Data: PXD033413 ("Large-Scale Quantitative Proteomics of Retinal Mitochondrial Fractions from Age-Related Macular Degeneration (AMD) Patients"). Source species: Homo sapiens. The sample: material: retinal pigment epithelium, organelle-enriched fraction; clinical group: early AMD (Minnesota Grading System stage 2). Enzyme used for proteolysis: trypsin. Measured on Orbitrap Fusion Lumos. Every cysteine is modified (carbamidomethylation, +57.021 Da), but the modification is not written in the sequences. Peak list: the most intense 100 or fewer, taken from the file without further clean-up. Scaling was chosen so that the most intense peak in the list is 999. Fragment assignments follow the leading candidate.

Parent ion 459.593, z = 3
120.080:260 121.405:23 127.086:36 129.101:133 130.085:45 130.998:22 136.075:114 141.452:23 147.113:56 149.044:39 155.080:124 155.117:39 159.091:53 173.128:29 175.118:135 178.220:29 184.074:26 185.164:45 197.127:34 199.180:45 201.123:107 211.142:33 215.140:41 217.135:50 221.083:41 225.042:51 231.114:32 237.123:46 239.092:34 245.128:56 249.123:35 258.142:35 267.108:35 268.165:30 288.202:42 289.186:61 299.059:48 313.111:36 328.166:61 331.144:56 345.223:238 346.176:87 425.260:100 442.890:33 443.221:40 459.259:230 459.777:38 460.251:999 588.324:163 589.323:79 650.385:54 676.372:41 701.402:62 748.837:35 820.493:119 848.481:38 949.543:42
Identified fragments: 120.080: imm F, 588.324: y4, 175.118: y1, 136.075: imm Y, 425.260: y3, 589.323: y4 isotope, 701.402: y5, 288.202: y2, 949.543: y7, 676.372: b6, 848.481: y6
Shortlist:
1) KDLATFLYHLR	99%
Modifications: none
Chemical formula: C65H101N17O16
Calculated mass: 1375.7612 Da
Protein match: Solute carrier family 12 member 6 (SLC12A6, Q9UHW9)